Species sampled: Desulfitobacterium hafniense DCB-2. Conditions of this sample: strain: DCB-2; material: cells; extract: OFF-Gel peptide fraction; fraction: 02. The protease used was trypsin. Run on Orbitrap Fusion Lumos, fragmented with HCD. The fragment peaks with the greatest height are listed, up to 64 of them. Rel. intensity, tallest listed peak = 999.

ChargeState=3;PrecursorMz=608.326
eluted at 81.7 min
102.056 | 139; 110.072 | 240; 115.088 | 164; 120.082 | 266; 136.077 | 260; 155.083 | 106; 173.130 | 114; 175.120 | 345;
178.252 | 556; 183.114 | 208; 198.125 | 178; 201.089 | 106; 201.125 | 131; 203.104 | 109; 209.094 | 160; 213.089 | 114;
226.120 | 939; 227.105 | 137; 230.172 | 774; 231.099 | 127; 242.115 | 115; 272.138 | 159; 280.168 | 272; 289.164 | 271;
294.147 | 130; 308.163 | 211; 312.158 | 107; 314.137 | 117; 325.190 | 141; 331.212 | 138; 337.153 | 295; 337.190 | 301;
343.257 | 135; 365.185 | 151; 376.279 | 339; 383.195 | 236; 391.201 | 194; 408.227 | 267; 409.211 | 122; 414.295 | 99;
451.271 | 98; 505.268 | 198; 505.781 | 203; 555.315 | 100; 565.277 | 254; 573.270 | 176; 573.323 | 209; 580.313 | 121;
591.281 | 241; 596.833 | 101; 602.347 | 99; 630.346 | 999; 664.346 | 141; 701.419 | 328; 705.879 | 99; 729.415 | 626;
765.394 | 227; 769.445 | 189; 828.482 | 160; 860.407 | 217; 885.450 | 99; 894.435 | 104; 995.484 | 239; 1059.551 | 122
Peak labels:
Imm-E 102.056
Imm-F 120.082
y1+ 175.120
whole tag 230.172
y2-NH3+ 272.138
y2+ 289.164
b4-H2O+ 555.315
y4+ 565.277
b4+ 573.323
a5+ 602.347
b5+ 630.346
y5+ 664.346
a6+ 701.419
b6+ 729.415
y6+ 765.394
b7+ 828.482
y7+ 894.435
y8+ 995.484
First choice: (tmt)-ANGTGVVTETVFENR
Probability correct: 0.99
Chemical formula: C75[13C]4H128N21[15N]O27; Calculated monoisotopic mass: 1821.9424 Da; Intensity explained: 38%; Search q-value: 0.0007; Measured neutral mass: 1821.956 Da